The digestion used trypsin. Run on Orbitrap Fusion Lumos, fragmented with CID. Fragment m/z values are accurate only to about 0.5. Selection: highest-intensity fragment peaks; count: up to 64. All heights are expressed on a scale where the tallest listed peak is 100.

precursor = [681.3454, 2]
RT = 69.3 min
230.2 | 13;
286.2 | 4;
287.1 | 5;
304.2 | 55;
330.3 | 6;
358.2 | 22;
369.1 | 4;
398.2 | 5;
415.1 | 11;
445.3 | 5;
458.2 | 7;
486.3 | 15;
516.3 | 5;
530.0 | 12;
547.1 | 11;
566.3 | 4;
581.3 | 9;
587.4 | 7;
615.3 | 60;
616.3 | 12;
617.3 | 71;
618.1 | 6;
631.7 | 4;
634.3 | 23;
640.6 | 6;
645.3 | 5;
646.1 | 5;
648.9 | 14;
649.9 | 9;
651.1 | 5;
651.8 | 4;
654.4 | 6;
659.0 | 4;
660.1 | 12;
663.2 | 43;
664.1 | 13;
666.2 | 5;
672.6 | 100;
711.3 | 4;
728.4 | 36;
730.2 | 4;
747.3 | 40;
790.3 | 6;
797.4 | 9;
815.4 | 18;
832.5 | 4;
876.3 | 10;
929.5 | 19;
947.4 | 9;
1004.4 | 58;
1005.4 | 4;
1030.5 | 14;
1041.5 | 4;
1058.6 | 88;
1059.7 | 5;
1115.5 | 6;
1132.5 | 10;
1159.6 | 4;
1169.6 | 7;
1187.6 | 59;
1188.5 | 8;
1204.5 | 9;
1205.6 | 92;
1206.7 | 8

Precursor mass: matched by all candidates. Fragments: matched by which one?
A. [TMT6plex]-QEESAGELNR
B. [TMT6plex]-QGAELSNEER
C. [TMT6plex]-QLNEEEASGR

[TMT6plex]-QGAELSNEER, option B. Totals of matched b and y ions: 6 for A, 16 for B and 3 for C.

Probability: 99%
What each peak is: 287.1 = y2-NH3+ | 304.2 = y2+ | 330.3 = a1+ | 358.2 = b1+ | 398.2 = b2-NH3+ | 415.1 = b2+ or y3-H2O+ | 458.2 = a3+ | 486.3 = b3+ | 547.1 = y4+ | 587.4 = a4+ | 615.3 = b4+ | 634.3 = y5+ | 672.6 = precursor-H2O++ | 711.3 = b5-NH3+ | 728.4 = b5+ | 730.2 = y6-NH3+ | 747.3 = y6+ | 797.4 = b6-H2O+ | 815.4 = b6+ | 876.3 = y7+ | 929.5 = b7+ | 947.4 = y8+ | 1004.4 = y9+ | 1005.4 = y9+ isotope | 1030.5 = a8+ | 1041.5 = b8-NH3+ | 1058.6 = b8+ | 1059.7 = b8+ isotope | 1159.6 = a9+ | 1169.6 = b9-H2O+ | 1187.6 = b9+ | 1188.5 = b9+ isotope